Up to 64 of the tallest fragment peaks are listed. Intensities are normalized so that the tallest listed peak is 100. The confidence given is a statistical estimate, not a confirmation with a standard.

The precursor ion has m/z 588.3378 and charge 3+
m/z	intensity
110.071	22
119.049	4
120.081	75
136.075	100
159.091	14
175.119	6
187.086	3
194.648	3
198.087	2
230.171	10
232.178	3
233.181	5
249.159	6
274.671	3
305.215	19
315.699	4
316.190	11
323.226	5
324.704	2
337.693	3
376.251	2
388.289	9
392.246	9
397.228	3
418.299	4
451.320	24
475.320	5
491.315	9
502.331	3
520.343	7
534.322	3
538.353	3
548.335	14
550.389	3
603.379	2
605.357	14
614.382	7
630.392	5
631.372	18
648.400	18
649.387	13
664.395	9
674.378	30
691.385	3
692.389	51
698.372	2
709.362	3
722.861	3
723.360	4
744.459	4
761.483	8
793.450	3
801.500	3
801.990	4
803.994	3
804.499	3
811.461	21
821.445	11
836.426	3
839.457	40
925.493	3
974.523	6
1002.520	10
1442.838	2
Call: (tmtpro)-SVGGSFYLQS(-h2o)K(tmtpro) [fairly confident, 90%]
Modified residues: a TMTpro tag on the N-terminus, dehydration on S10 and a TMTpro tag on K11
Theoretical neutral mass: 1761.9911 Da
Share of listed intensity explained: 74%
Peak assignments:
  451.320 y1
  520.343 y2
  648.400 y3
  324.704 y3^2
  761.483 y4
  392.246 b1
  491.315 b2
  548.335 b3
  605.357 b4
  692.389 b5
  839.457 b6
  1002.520 b7
  502.331 y2-H2O
  630.392 y3-H2O
  631.372 y3-NH3
  315.699 y3-H2O^2
  316.190 y3-NH3^2
  744.459 y4-NH3
  674.378 b5-H2O
  821.445 b6-H2O
  664.395 a5
  811.461 a6
  974.523 a7
  198.087 internal QS(-h2o)
  120.081 F immonium
  136.075 Y immonium
  305.215 whole tag

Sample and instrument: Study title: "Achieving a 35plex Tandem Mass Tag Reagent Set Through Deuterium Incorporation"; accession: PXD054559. Sample organism: Homo sapiens. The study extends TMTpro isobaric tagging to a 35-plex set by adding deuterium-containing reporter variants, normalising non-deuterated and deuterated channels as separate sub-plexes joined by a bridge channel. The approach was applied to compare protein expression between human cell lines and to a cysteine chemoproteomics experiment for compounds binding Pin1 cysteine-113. Sample conditions: material: cells. Proteins were subjected to digestion with trypsin. These are HCD spectra.